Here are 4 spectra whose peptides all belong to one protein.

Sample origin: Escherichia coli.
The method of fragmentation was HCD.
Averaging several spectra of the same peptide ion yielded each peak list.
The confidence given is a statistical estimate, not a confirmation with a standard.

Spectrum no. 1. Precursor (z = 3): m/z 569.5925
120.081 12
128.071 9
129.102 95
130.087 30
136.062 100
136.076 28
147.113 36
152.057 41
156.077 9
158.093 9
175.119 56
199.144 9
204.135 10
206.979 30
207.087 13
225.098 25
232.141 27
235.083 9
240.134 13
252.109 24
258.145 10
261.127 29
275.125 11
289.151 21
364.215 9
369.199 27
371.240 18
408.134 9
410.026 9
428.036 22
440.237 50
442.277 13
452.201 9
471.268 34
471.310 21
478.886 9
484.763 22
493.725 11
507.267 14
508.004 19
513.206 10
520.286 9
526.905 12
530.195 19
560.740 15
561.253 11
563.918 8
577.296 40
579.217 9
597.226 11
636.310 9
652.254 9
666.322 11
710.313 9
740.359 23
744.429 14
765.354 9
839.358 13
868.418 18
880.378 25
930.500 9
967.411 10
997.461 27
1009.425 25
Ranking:
* HNEDTIEQYHAHGR: 99%
Assigned peaks: 175.119 -> y1 | 440.237 -> y4 | 577.296 -> y5 | 136.076 -> imm Y | 369.199 -> y3 | 232.141 -> y2 | 997.461 -> y8 | 252.109 -> b2 | 740.359 -> y6 | 289.151 -> y5^2+ | 868.418 -> y7 | 839.358 -> b7 | 597.226 -> b5 | 967.411 -> b8 | 235.083 -> b2-NH3 | 158.093 -> y1-NH3 | 710.313 -> b6 | 579.217 -> b5-H2O | 563.918 -> precursor-NH3^3+

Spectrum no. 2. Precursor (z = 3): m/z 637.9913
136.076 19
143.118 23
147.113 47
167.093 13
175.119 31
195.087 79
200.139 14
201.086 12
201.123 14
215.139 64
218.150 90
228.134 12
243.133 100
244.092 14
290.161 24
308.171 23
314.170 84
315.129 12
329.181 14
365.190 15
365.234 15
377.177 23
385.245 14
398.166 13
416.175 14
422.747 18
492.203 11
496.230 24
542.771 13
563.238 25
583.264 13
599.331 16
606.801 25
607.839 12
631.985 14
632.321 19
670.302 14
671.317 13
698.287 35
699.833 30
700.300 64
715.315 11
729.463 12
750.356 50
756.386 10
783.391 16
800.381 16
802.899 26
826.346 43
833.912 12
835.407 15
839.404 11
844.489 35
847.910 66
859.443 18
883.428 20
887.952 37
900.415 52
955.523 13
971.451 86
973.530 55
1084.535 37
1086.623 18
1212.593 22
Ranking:
* HGLGMSDQIEN[Deamidated]RIIEAK: 99%
Assigned peaks: 243.133 -> internal-IE | 218.150 -> y2 | 314.170 -> internal-IEA | 195.087 -> b2 | 847.910 -> b15^2+ | 215.139 -> internal-IE-CO | 973.530 -> y8 | 147.113 -> y1 | 826.346 -> b8 | 887.952 -> y16^2+ | 698.287 -> b7 | 844.489 -> y7 | 802.899 -> y14^2+ | 290.161 -> b3-H2O | 496.230 -> b5 | 308.171 -> b3 | 883.428 -> b16^2+ | 632.321 -> precursor-NH3^3+ | 859.443 -> y15^2+ | 1086.623 -> y9 | 422.747 -> y7^2+ | 783.391 -> b14^2+ | 599.331 -> y10-NH3^2+ | 365.190 -> b4 | 365.234 -> y6^2+ | 200.139 -> y2-H2O | 201.123 -> y2-NH3 | 329.181 -> y3-H2O | 631.985 -> precursor-H2O^3+ | 244.092 -> internal-DQ | 670.302 -> b12^2+ | 167.093 -> a2 | 583.264 -> b6 | 955.523 -> y8-H2O | 607.839 -> y10^2+ | 201.086 -> internal-EA | 729.463 -> y6 | 228.134 -> internal-GLG | 839.404 -> b15-NH3^2+

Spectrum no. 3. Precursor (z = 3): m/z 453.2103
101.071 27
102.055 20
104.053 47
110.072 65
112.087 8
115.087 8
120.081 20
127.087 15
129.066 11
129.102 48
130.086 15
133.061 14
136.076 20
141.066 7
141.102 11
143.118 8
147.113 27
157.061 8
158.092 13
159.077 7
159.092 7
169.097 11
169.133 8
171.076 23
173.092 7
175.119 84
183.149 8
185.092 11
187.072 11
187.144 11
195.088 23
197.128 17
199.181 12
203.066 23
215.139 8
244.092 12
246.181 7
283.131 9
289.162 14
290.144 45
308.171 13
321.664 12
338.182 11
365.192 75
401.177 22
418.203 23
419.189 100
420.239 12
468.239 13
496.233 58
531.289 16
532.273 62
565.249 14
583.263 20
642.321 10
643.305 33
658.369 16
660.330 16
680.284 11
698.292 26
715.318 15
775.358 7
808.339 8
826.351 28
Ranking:
* HGLGMSDQIEN[Deamidated]R: 99%
Assigned peaks: 419.189 -> y3 | 175.119 -> y1 | 365.192 -> b4 | 110.072 -> imm H | 532.273 -> y4 | 496.233 -> b5 | 104.053 -> imm M | 290.144 -> y2 | 643.305 -> y5-NH3 | 826.351 -> b8 | 101.071 -> imm Q | 698.292 -> b7 | 203.066 -> internal-SD | 195.088 -> b2 | 401.177 -> y3-H2O | 583.263 -> b6 | 102.055 -> imm E | 660.330 -> y5 | 565.249 -> b6-H2O | 308.171 -> b3 | 158.092 -> y1-NH3 | 468.239 -> a5 | 244.092 -> internal-DQ | 321.664 -> y5-H2O^2+ | 680.284 -> b7-H2O | 642.321 -> y5-H2O | 283.131 -> b6-H2O^2+ | 112.087 -> imm R-NH3 | 808.339 -> b8-H2O | 775.358 -> y6

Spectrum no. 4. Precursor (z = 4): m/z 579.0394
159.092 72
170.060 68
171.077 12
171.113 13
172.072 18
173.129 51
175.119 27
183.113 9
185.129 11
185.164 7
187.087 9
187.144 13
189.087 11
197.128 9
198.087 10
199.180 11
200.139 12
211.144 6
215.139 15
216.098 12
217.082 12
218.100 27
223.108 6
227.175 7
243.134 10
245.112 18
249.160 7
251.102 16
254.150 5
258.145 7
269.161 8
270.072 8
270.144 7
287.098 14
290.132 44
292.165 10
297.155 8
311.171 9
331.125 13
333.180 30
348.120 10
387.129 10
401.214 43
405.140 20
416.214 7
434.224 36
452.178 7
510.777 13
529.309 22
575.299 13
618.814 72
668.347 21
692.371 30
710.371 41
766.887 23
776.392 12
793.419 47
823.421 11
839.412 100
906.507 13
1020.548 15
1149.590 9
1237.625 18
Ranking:
* GNDYSILNTVSENLTYKPER: 99%
Assigned peaks: 618.814 -> y10^2+ | 793.419 -> y6 | 401.214 -> y3 | 692.371 -> y5 | 175.119 -> y1 | 766.887 -> y13-H2O^2+ | 529.309 -> y4 | 668.347 -> y11^2+ | 172.072 -> b2 | 1020.548 -> y8 | 287.098 -> b3 | 510.777 -> y8^2+ | 575.299 -> y9^2+ | 906.507 -> y7 | 331.125 -> internal-SEN | 776.392 -> y6-NH3 | 1149.590 -> y9 | 270.072 -> b3-NH3

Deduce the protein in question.
Argininosuccinate synthase (argG, P0A6E4).

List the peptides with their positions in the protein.
HGLGMSDQIENR (271-282), HGLGMSDQIENRIIEAK (271-287), HNEDTIEQYHAHGR (312-325), GNDYSILNTVSENLTYKPER (367-386).

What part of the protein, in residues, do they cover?
The peptides include 51 of the 447 residues of the protein (11%).